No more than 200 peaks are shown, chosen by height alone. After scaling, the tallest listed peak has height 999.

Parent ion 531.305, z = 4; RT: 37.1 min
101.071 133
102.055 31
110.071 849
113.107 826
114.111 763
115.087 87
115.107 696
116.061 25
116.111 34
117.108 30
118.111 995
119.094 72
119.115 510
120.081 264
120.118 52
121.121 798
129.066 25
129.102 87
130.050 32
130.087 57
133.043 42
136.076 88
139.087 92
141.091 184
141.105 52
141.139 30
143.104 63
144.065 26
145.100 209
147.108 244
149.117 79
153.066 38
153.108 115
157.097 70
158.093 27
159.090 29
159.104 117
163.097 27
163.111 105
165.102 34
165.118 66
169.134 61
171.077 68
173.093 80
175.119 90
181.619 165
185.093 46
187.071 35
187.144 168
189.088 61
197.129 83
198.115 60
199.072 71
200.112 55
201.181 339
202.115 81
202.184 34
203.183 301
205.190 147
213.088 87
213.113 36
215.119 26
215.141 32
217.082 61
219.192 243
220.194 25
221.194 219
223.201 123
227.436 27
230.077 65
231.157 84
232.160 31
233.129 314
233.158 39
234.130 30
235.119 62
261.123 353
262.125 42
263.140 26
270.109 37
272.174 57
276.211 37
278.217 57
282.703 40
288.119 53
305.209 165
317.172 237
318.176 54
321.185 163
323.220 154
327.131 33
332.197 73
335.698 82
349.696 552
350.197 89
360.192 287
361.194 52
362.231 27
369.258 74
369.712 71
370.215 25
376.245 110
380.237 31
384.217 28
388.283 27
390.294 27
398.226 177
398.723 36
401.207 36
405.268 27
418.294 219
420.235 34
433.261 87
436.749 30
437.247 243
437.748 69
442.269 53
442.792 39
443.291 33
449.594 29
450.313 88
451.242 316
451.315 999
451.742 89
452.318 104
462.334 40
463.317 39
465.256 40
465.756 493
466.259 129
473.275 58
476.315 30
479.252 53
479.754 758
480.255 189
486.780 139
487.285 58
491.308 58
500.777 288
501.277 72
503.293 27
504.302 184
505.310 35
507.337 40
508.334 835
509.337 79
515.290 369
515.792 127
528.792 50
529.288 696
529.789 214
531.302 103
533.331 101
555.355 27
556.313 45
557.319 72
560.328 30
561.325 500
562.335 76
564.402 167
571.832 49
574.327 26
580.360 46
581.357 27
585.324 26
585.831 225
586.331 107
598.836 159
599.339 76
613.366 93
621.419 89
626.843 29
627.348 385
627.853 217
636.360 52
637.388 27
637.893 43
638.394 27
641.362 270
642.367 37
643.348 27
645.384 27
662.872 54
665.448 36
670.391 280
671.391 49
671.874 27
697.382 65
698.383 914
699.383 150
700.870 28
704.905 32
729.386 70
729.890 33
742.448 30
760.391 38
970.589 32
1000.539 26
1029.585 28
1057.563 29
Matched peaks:
mz,ion
451.32,y1
564.40,y2
282.70,y2++
665.45,y3
533.33,y7++
376.25,b1
504.30,b2
698.38,b3
349.70,b3++
398.23,b4++
479.75,b5++
1057.56,b6
529.29,b6++
585.83,b7++
636.36,b8++
671.87,b9++
729.39,b10++
627.35,b8-H2O++
662.87,b9-H2O++
476.32,a2
670.39,a3
531.30,prec++++
270.11,internal TAD-H2O
288.12,internal TAD
360.19,internal PYV
473.28,internal PYVL
101.07,imm Q
110.07,imm H
136.08,imm Y
305.21,whole tag
113.11,reporter
114.11,reporter
115.11,reporter
116.11,reporter
117.11,reporter
118.11,reporter
119.12,reporter
120.12,reporter
121.12,reporter
350.20,b3++ isotope
361.19,internal PYV isotope
452.32,y1 isotope
480.26,b5++ isotope
505.31,b2 isotope
529.79,b6++ isotope
586.33,b7++ isotope
627.85,b8-H2O++ isotope
671.39,a3 isotope
699.38,b3 isotope
729.89,b10++ isotope
Top hit: (itraq8)-AQH(cam)PYVLTADTLK(itraq8) (weak)
Precursor neutral mass: 2121.191 Da

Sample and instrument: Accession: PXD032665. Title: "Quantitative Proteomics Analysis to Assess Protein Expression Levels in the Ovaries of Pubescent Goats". Sample source (organism): Capra hircus. Sample conditions: strain: Anhui white goat; material: ovary; itraq mix: prepubertal and pubertal ovaries. For digestion, trypsin was used. For these measurements the instrument was Q Exactive HF.